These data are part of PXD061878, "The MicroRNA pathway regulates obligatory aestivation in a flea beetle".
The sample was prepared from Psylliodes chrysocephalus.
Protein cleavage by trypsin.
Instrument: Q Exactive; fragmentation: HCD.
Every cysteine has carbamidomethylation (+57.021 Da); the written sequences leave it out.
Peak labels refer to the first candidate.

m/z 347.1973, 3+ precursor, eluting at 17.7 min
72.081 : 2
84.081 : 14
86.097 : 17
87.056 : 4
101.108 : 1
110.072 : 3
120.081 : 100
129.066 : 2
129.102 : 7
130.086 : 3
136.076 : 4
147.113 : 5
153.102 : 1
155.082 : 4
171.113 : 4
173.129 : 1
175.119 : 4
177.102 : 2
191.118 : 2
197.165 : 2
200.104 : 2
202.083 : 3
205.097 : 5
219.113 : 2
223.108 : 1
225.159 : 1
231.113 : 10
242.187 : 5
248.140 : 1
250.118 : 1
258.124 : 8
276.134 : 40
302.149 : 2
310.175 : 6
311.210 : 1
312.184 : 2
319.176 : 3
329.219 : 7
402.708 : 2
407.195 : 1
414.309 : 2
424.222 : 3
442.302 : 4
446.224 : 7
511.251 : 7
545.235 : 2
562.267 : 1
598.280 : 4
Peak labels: 147.113 (y1) | 310.175 (y2) | 424.222 (y3) | 511.251 (y4) | 598.280 (y5) | 242.187 (b2) | 329.219 (b3) | 442.302 (b4) | 129.102 (y1-H2O) | 130.086 (y1-NH3) | 407.195 (y3-NH3) | 225.159 (b2-NH3) | 311.210 (b3-H2O) | 101.108 (a1) | 414.309 (a4) | 84.081 (Imm-K-NH3) | 86.097 (Imm-L/I) | 87.056 (Imm-N) | 136.076 (Imm-Y)
Interpretation: KLSLSSNYK (almost certain)
Modifications: none; Formula: C46H78N12O15; Error: -0.9 ppm; Organism: Psylliodes chrysocephalus; Observed mass: 1038.570 Da